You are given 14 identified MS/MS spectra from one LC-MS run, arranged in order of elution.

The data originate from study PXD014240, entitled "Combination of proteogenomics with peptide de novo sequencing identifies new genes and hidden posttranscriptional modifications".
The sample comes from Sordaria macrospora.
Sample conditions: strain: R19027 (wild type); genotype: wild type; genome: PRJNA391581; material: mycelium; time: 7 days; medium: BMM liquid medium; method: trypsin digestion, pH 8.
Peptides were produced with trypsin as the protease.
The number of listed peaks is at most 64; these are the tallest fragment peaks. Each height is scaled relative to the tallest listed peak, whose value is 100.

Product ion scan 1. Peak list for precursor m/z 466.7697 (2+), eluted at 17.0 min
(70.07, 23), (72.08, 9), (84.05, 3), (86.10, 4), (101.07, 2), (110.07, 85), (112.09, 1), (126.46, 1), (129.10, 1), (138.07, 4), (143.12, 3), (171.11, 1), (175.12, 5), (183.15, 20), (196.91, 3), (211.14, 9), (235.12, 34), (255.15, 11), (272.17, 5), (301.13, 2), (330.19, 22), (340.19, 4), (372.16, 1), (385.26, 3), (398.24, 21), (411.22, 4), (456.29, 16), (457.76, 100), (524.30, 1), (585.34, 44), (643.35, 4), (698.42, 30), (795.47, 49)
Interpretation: HPLEALPR - 99%
Elemental formula: C42H69N13O11
Mass error: +1.0 ppm
Cleavages seen: 7 of 7
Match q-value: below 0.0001
Residues the ladder does not order: none
Fragment matches: 457.76 = precursor-H2O++; 110.07 = Imm-H; 795.47 = y7; 585.34 = y5; 235.12 = b2; 698.42 = y6; 70.07 = Imm-P; 330.19 = b3-H2O; 398.24 = y7++; 183.15 = int(PL-CO); 456.29 = y4; 255.15 = y2-NH3; 211.14 = int(PL); 272.17 = y2; 175.12 = y1; 340.19 = int(PLE); 643.35 = b6-H2O; 411.22 = int(PLEA); 86.10 = Imm-L/I; 385.26 = y3; 84.05 = Imm-E-H2O; 524.30 = int(PLEAL); 112.09 = Imm-R-NH3

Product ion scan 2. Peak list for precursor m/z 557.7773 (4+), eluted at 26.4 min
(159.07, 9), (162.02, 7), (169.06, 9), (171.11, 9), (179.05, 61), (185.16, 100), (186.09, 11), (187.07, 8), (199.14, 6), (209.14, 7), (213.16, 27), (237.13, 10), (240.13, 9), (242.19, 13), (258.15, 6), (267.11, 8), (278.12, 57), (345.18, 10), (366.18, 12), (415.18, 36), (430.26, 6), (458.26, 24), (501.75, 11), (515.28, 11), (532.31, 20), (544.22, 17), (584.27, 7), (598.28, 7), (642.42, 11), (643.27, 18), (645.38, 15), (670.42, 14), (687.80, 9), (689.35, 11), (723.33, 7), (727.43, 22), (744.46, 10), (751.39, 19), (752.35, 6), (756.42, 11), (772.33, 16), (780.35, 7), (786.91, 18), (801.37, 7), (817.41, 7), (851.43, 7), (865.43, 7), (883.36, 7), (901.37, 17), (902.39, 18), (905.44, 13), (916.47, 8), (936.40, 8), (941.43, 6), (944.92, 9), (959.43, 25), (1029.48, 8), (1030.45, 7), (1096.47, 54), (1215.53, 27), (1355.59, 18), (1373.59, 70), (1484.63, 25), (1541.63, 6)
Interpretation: VLKTDLGQGTGEKEEVEHVC(cam) - 99%
Elemental formula: C93H154N26O35S
Mass error: +0.5 ppm
Cleavages seen: 11 of 19
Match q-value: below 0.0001
Residues the ladder does not order: V1-L2, K3-L6, G9-T10, G11-K13, E15-V16
Fragment matches: 185.16 = a2; 1373.59 = y12; 179.05 = y1; 278.12 = y2; 415.18 = y3; 1215.53 = y10; 213.16 = b2; 1484.63 = y13-NH3; 458.26 = int(LKTD); 727.43 = b7; 1355.59 = y12-H2O; 901.37 = y7; 544.22 = y4; 772.33 = y6; 670.42 = b6; 242.19 = int(LK); 366.18 = int(VEH); 642.42 = a6; 186.09 = int(GQ); 345.18 = int(KTD); 237.13 = int(HV); 240.13 = int(EK-H2O); 169.06 = int(GE-H2O); 171.11 = int(LG); 267.11 = int(EH); 187.07 = int(GE); 883.36 = y7-H2O; 209.14 = int(HV-CO); 258.15 = int(EK)

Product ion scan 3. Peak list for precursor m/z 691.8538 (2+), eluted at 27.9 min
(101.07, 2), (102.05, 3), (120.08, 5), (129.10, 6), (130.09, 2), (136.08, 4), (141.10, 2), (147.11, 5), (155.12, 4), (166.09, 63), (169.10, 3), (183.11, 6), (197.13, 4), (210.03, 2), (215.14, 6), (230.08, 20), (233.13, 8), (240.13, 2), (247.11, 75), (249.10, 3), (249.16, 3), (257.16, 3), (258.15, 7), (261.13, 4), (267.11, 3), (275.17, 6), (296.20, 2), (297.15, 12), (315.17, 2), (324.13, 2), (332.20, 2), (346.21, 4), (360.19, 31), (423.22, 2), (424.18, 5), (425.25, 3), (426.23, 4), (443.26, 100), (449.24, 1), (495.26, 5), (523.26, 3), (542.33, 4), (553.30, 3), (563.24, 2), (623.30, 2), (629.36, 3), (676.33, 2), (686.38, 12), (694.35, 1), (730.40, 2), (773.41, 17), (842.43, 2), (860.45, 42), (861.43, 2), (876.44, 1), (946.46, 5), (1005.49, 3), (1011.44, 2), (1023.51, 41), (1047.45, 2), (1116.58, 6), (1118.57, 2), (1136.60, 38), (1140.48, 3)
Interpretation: VM(ox)IYSSGSVPAQK - 99%
Elemental formula: C60H99N15O20S
Mass error: +1.4 ppm
Cleavages seen: 11 of 12
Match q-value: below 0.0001
Residues the ladder does not order: V1-M2
Fragment matches: 443.26 = y4; 247.11 = b2; 860.45 = y9; 1023.51 = y10; 1136.60 = y11; 360.19 = b3; 773.41 = y8; 297.15 = int(PAQ); 686.38 = y7; 233.13 = int(M(ox)I-CO); 258.15 = y2-NH3; 275.17 = y2; 183.11 = b2-CH4SO; 129.10 = y1-H2O; 147.11 = y1; 495.26 = a4; 346.21 = y3; 542.33 = y5; 261.13 = int(M(ox)I); 136.08 = Imm-Y; 426.23 = y4-NH3; 197.13 = int(VP); 629.36 = y6; 425.25 = y4-H2O; 523.26 = b4; 257.16 = y2-H2O; 169.10 = int(PA); 1005.49 = y10-H2O; 296.20 = b3-CH4SO; 130.09 = y1-NH3; 332.20 = a3; 842.43 = y9-H2O; 141.10 = int(PA-CO); 876.44 = b9-CH4SO

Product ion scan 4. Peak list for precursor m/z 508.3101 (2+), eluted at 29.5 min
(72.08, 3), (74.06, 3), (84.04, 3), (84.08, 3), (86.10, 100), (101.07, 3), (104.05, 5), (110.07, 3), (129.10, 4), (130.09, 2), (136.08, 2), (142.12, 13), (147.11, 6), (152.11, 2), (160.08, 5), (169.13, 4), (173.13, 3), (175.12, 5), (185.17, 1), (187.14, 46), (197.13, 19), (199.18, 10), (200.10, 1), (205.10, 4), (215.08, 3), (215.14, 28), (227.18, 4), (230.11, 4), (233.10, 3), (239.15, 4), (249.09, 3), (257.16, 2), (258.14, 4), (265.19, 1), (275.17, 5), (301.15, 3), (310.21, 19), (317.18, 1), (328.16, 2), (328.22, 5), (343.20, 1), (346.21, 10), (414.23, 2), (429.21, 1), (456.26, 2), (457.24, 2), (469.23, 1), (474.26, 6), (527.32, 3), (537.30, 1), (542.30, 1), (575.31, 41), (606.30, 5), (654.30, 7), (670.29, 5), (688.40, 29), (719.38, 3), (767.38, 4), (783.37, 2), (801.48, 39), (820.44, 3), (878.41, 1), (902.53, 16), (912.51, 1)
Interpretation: ITLITQAQK - 99%
Elemental formula: C45H82N12O14
Mass error: -1.7 ppm
Cleavages seen: 8 of 8
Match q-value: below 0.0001
Residues the ladder does not order: none
Fragment matches: 86.10 = Imm-L/I; 187.14 = a2; 575.31 = y5; 801.48 = y7; 688.40 = y6; 215.14 = b2; 310.21 = b3-H2O; 197.13 = b2-H2O; 902.53 = y8; 199.18 = int(LI-CO); 346.21 = y3; 147.11 = y1; 474.26 = y4; 275.17 = y2; 328.22 = b3; 227.18 = int(LI); 129.10 = y1-H2O; 258.14 = y2-NH3; 230.11 = int(TQ); 74.06 = Imm-T; 301.15 = int(TQA); 84.04 = Imm-Q-NH3; 84.08 = Imm-K-NH3; 101.07 = Imm-Q; 414.23 = int(ITQA); 130.09 = y1-NH3; 257.16 = y2-H2O; 457.24 = y4-NH3; 429.21 = int(TQAQ); 200.10 = int(QA); 343.20 = int(ITQ)

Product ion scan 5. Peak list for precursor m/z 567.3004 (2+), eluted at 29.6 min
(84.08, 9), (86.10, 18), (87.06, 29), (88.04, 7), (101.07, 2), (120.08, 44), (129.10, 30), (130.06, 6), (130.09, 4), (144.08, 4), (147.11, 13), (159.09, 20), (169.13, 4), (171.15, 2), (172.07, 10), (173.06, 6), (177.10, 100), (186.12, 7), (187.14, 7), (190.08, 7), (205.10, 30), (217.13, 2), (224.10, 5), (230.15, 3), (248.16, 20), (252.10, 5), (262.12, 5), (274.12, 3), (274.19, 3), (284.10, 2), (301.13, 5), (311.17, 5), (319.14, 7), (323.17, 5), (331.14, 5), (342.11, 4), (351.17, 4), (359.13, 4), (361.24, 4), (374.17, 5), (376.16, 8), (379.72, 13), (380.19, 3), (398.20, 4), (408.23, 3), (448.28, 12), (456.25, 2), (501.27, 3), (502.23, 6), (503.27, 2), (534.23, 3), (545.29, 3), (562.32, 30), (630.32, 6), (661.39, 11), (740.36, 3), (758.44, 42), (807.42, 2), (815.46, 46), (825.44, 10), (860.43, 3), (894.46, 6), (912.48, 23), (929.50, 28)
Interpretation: GFNGPVNSITK - 99%
Elemental formula: C50H80N14O16
Mass error: -1.3 ppm
Cleavages seen: 9 of 10
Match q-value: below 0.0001
Residues the ladder does not order: G1-F2
Fragment matches: 177.10 = a2; 815.46 = y8; 120.08 = Imm-F; 758.44 = y7; 562.32 = y5; 205.10 = b2; 129.10 = y1-H2O; 87.06 = Imm-N; 929.50 = y9; 912.48 = y9-NH3; 248.16 = y2; 86.10 = Imm-L/I; 379.72 = y7++; 147.11 = y1; 448.28 = y4; 661.39 = y6; 172.07 = int(NG); 84.08 = Imm-K-NH3; 376.16 = b4; 319.14 = b3; 262.12 = int(FN); 301.13 = b3-H2O; 311.17 = int(PVN); 144.08 = int(NG-CO); 359.13 = b4-NH3; 398.20 = int(PVNS); 361.24 = y3; 130.09 = y1-NH3; 545.29 = y5-NH3; 230.15 = y2-H2O; 408.23 = y8++; 456.25 = y9-H2O++

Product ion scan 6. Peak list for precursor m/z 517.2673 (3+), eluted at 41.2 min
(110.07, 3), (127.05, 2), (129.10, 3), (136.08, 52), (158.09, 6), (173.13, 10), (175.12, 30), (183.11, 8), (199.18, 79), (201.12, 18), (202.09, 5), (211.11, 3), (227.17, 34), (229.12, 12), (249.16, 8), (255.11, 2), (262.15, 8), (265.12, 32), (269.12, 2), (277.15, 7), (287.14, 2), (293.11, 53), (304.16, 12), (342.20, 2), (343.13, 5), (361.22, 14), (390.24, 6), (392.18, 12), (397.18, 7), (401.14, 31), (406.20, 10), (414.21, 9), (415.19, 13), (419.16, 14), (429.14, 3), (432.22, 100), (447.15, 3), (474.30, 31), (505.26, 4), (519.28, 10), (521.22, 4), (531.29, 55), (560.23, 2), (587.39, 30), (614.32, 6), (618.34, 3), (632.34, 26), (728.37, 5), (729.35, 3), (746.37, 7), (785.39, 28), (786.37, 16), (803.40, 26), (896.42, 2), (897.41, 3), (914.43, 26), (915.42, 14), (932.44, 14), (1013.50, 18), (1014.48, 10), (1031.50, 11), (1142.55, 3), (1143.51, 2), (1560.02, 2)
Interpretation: LLYEVEGNTVQER - 99%
Elemental formula: C67H108N18O24
Mass error: +1.1 ppm
Cleavages seen: 11 of 12
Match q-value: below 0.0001
Residues the ladder does not order: none
Fragment matches: 432.22 = y3; 199.18 = a2; 531.29 = y4; 293.11 = int(YE); 136.08 = Imm-Y; 227.17 = b2; 265.12 = int(YE-CO); 175.12 = y1; 785.39 = y7-H2O; 914.43 = y8-H2O; 803.40 = y7; 632.34 = y5; 1013.50 = y9-H2O; 201.12 = int(TV); 786.37 = y7-NH3; 915.42 = y8-NH3; 932.44 = y8; 415.19 = y3-NH3; 304.16 = y2; 392.18 = int(YEV); 229.12 = int(EV); 1031.50 = y9; 1014.48 = y9-NH3; 406.20 = int(LYE); 173.13 = int(TV-CO); 519.28 = b4; 414.21 = y3-H2O; 183.11 = int(TV-H2O); 249.16 = int(LY-CO); 746.37 = y6; 277.15 = int(LY); 390.24 = b3; 614.32 = y5-H2O; 158.09 = y1-NH3; 728.37 = y6-H2O; 505.26 = int(LYEV); 521.22 = int(YEVE); 729.35 = y6-NH3; 211.11 = int(EV-H2O); 618.34 = b5; 1142.55 = y10-H2O; 287.14 = y2-NH3

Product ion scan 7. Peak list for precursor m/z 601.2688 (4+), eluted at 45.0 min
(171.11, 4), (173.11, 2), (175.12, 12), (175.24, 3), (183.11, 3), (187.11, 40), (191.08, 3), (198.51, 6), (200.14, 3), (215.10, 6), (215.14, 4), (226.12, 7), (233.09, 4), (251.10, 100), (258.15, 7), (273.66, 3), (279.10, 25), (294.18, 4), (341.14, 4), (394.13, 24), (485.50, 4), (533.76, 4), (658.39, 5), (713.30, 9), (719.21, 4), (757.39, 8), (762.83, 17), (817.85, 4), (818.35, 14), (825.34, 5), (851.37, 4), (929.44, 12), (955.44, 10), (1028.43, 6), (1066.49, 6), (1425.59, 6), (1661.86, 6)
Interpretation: DYDVSGLQVDDEHGDRYGSFK - 90%
Elemental formula: C103H148N28O39
Mass error: +0.1 ppm
Cleavages seen: 9 of 20
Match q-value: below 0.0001
Residues the ladder does not order: D1-Y2, S5-Q8, D10-E12, G14-D15, R16-S19, F20-K21
Fragment matches: 251.10 = a2; 187.11 = int(VS); 279.10 = b2; 394.13 = b3; 762.83 = y13++; 818.35 = y14-NH3++; 929.44 = y8; 955.44 = y17++; 713.30 = y12++; 757.39 = y6; 258.15 = int(SGL); 1425.59 = y12; 215.10 = int(DV); 1066.49 = y9; 294.18 = y2; 817.85 = y14-H2O++; 533.76 = y9++; 171.11 = int(GL)

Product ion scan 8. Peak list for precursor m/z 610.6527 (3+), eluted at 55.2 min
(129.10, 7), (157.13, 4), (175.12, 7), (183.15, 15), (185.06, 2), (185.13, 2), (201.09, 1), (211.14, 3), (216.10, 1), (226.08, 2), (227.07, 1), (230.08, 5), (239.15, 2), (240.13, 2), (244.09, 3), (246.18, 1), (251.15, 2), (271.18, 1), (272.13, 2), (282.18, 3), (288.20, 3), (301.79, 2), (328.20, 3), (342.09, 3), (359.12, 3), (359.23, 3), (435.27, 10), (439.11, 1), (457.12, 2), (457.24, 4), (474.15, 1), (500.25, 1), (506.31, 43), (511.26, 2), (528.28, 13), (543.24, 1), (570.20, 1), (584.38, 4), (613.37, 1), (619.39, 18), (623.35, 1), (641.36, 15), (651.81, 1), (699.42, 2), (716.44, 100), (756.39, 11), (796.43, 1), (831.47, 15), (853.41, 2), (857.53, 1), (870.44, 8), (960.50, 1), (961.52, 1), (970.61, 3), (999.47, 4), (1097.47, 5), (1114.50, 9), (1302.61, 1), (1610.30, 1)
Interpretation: KQAEALDNEDPIAFIR - 99%
Elemental formula: C80H128N22O27
Mass error: +2.4 ppm
Cleavages seen: 13 of 15
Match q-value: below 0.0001
Residues the ladder does not order: K1-A3
Fragment matches: 716.44 = y6; 506.31 = y4; 619.39 = y5; 641.36 = b6; 183.15 = int(PI-CO); 831.47 = y7; 528.28 = b5; 756.39 = b7; 435.27 = y3; 1114.50 = b10; 870.44 = b8; 175.12 = y1; 1097.47 = b10-NH3; 230.08 = int(DN); 157.13 = int(AL-CO); 457.24 = b4; 999.47 = b9; 211.14 = int(PI); 244.09 = int(NE); 328.20 = b3; 282.18 = int(PIA); 359.12 = int(DNE); 288.20 = y2; 185.13 = int(AL); 239.15 = b2-H2O; 226.08 = int(NE-H2O); 240.13 = b2-NH3; 699.42 = y6-NH3; 853.41 = b8-NH3; 272.13 = int(AEA); 271.18 = y2-NH3; 201.09 = int(AE); 613.37 = a6; 623.35 = b6-H2O; 500.25 = b9++; 216.10 = int(NE-CO); 474.15 = int(DNED)

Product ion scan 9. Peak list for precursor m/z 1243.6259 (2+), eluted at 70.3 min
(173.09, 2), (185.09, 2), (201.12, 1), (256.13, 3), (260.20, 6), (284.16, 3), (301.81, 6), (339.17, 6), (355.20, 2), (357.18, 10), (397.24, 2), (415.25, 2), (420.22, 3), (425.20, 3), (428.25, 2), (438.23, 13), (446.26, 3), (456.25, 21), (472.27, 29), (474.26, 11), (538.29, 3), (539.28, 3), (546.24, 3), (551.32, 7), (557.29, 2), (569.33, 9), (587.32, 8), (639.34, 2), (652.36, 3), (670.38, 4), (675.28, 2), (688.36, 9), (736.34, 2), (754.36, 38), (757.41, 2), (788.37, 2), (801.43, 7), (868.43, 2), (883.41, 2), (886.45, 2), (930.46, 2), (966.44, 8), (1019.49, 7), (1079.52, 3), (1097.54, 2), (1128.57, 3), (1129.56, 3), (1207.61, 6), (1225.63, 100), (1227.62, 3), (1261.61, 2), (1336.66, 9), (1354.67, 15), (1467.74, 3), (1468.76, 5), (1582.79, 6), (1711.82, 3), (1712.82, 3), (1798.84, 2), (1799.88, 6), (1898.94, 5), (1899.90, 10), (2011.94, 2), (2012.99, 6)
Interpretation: TATTVITSEDIEPPTEITDPDLK - 99%
Elemental formula: C107H176N24O43
Mass error: +2.0 ppm
Cleavages seen: 15 of 22
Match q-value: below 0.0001
Residues the ladder does not order: T1-A2, T3-V5, P14-T15, T18-D19, P20-D21, L22-K23
Fragment matches: 1225.63 = y11; 472.27 = y4; 456.25 = b5-H2O; 1354.67 = y12; 474.26 = b5; 1899.90 = y17; 357.18 = b4-H2O; 569.33 = b6-H2O; 1336.66 = y12-H2O; 688.36 = y6; 1019.49 = b10; 801.43 = y7; 2012.99 = y18; 1582.79 = y14; 1207.61 = y11-H2O; 260.20 = y2; 670.38 = b7-H2O; 1128.57 = y10; 1467.74 = y13; 1712.82 = y15 M+1; 425.20 = int(EPPT); 446.26 = a5; 1711.82 = y15; 256.13 = b3-H2O; 930.46 = y8; 886.45 = b9-H2O; 173.09 = b2; 1798.84 = y16; 757.41 = b8-H2O; 639.34 = int(PPTEIT); 1261.61 = b12; 415.25 = int(TTVI); 201.12 = int(TV)

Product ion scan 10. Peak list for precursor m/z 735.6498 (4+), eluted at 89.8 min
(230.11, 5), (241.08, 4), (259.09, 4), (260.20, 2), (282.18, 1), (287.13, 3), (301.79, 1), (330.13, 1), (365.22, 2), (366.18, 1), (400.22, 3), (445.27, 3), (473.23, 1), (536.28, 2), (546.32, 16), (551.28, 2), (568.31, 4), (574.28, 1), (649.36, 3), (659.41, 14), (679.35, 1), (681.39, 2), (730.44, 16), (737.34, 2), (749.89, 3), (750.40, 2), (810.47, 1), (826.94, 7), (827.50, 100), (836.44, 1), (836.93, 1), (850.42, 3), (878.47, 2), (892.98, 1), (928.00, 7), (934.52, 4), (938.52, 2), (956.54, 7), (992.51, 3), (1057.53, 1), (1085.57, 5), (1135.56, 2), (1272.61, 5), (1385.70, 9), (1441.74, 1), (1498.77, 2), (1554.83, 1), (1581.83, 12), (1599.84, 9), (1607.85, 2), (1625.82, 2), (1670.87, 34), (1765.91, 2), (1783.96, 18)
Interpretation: TQKDTYIAVDHLITALAEEPAITNALK - 99%
Elemental formula: C131H215N33O43
Mass error: +1.7 ppm
Cleavages seen: 20 of 26
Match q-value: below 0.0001
Residues the ladder does not order: T1-Q2, K3-D4, A8-D10, N24-A25, L26-K27
Fragment matches: 827.50 = y8; 1670.87 = b15; 1783.96 = b16; 730.44 = y7; 546.32 = y5; 659.41 = y6; 1581.83 = b14-H2O; 1599.84 = b14; 1385.70 = b12; 956.54 = y9; 826.94 = b15-H2O++; 928.00 = b17++; 1085.57 = y10; 1272.61 = b11; 230.11 = b2; 241.08 = int(EE-H2O); 568.31 = int(PAITNA); 259.09 = int(EE); 400.22 = int(AITN); 992.51 = b18++; 287.13 = int(TNA); 850.42 = b7; 749.89 = b13++; 445.27 = y4; 938.52 = y9-H2O; 1135.56 = b10; 1498.77 = b13; 737.34 = b6; 1765.91 = b16-H2O; 260.20 = y2; 473.23 = b4; 330.13 = int(AEE); 366.18 = int(DHL); 282.18 = int(PAI); 574.28 = b5; 810.47 = y8-NH3

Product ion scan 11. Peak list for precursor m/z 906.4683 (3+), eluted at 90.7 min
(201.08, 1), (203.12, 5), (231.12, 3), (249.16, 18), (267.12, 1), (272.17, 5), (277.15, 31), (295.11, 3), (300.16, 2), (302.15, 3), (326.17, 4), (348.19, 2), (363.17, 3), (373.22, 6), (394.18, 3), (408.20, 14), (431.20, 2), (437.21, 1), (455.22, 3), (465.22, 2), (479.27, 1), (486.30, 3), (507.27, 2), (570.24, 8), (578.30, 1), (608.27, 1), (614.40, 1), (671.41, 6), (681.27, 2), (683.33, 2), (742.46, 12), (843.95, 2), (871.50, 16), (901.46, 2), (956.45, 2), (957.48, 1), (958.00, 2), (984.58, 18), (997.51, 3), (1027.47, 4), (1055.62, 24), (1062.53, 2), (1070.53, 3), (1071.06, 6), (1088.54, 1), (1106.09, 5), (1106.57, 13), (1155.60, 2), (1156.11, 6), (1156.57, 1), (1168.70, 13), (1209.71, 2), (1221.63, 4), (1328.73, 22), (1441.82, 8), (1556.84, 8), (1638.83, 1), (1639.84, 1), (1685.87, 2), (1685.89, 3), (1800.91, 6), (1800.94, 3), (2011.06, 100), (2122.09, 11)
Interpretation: LYMVAEPLDEDLC(cam)LAIEAGKITPR - 99%
Elemental formula: C120H197N29O38S2
Mass error: +0.5 ppm
Cleavages seen: 20 of 23
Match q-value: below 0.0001
Residues the ladder does not order: L1-Y2, P7-L8, P23-R24
Fragment matches: 2011.06 = y18; 277.15 = b2; 1055.62 = y10; 1328.73 = y12; 249.16 = a2; 984.58 = y9; 871.50 = y8; 408.20 = b3; 1168.70 = y11; 742.46 = y7; 2122.09 = y19-H2O; 570.24 = int(PLDED); 1556.84 = y14; 1441.82 = y13; 671.41 = y6; 373.22 = y3; 1800.91 = y16; 203.12 = int(MV-CO); 1106.09 = y20++; 272.17 = y2; 326.17 = int(PLD); 1685.89 = y15; 302.15 = int(MVA); 1070.53 = y19++; 231.12 = int(MV); 486.30 = y4; 295.11 = int(YM); 394.18 = int(YMV); 997.51 = y18-NH3++; 507.27 = b4; 431.20 = int(MVAE); 465.22 = int(YMVA); 1155.60 = y21++; 683.33 = int(PLDEDL); 300.16 = int(VAE); 267.12 = int(YM-CO); 614.40 = y5; 479.27 = a4; 578.30 = b5

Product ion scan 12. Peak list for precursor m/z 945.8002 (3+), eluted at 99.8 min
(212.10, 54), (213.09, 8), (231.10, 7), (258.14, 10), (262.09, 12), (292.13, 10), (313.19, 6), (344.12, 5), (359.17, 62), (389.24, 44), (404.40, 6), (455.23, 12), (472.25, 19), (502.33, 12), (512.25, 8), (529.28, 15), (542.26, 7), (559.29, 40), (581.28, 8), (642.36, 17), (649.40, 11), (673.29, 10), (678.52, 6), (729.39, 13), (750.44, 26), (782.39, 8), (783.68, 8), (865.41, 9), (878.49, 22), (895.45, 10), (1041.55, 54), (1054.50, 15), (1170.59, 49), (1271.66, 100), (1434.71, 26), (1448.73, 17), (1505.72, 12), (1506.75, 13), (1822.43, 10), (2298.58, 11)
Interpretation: GIPNFLSPGSVNM(ox)AYTEYQTFILEK - 99%
Elemental formula: C130H195N29O40S
Mass error: -1.7 ppm
Cleavages seen: 13 of 24
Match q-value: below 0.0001
Residues the ladder does not order: G1-F5, P8-M13, L23-K25
Fragment matches: 1271.66 = y10; 359.17 = int(PNF); 1041.55 = y8; 1170.59 = y9; 389.24 = y3; 559.29 = int(PNFLS); 750.44 = y6; 1434.71 = y11; 878.49 = y7; 472.25 = int(IPNF); 642.36 = b6; 529.28 = b5; 729.39 = b7; 455.23 = int(PGSVN); 502.33 = y4; 262.09 = int(NM(ox)); 1505.72 = y12; 649.40 = y5; 258.14 = y2-H2O; 292.13 = int(YQ); 512.25 = b5-NH3; 213.09 = int(TE-H2O); 231.10 = int(TE)

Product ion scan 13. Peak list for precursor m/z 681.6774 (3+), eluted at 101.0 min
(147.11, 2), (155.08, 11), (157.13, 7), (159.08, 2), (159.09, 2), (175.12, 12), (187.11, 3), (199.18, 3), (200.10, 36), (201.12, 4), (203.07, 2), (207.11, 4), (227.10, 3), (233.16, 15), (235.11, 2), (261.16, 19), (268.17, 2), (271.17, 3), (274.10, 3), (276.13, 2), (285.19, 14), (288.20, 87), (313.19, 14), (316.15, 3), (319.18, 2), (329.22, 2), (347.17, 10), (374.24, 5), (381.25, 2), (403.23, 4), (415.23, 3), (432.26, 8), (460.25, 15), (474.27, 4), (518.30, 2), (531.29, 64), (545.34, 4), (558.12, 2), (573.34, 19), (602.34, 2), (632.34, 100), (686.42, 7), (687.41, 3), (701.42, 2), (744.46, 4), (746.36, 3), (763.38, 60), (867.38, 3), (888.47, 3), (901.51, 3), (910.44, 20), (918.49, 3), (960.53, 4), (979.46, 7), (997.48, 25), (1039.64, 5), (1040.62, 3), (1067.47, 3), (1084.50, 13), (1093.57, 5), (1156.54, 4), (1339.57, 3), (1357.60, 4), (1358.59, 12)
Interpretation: GAAIFLLSDASSFMTGADLR - 99%
Elemental formula: C90H143N23O29S
Mass error: -1.9 ppm
Cleavages seen: 16 of 19
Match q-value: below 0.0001
Residues the ladder does not order: G1-A3, S8-D9
Fragment matches: 632.34 = y6; 288.20 = y2; 531.29 = y5; 763.38 = y7; 200.10 = b3; 997.48 = y9; 910.44 = y8; 573.34 = b6; 261.16 = int(IF); 233.16 = int(IF-CO); 460.25 = b5; 313.19 = b4; 285.19 = a4; 1084.50 = y10; 175.12 = y1; 432.26 = a5; 686.42 = b7; 979.46 = y9-H2O; 374.24 = int(IFL); 545.34 = a6; 403.23 = y3; 474.27 = y4; 201.12 = int(LS); 1357.60 = y13; 207.11 = int(SF-CO); 746.36 = y7-NH3; 316.15 = int(LSD); 888.47 = b9; 1339.57 = y13-H2O; 271.17 = y2-NH3; 274.10 = int(SDA); 1067.47 = y10-NH3; 203.07 = int(SD); 159.08 = int(AS); 235.11 = int(SF)

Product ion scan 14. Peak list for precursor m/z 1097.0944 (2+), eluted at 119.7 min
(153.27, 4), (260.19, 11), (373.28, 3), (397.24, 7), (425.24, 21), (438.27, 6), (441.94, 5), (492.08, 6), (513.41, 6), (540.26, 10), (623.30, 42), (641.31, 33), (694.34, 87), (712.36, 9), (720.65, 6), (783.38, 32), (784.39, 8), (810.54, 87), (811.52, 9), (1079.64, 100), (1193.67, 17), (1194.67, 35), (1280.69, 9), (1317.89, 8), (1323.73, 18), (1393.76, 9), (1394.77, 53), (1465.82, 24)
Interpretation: QSLLDTAAAENPGDPLNLILK - 90%
Elemental formula: C96H161N25O33
Mass error: +2.5 ppm
Cleavages seen: 6 of 20
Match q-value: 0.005
Residues the ladder does not order: Q1-A8, A9-E10, P12-D14, P15-L18, L20-K21
Fragment matches: 1079.64 = y10; 810.54 = y7; 641.31 = b6-NH3; 783.38 = b8-NH3; 425.24 = b4-NH3; 1193.67 = y11; 260.19 = y2; 540.26 = b5-NH3; 1393.76 = y13; 712.36 = b7-NH3; 438.27 = int(PLNL); 373.28 = y3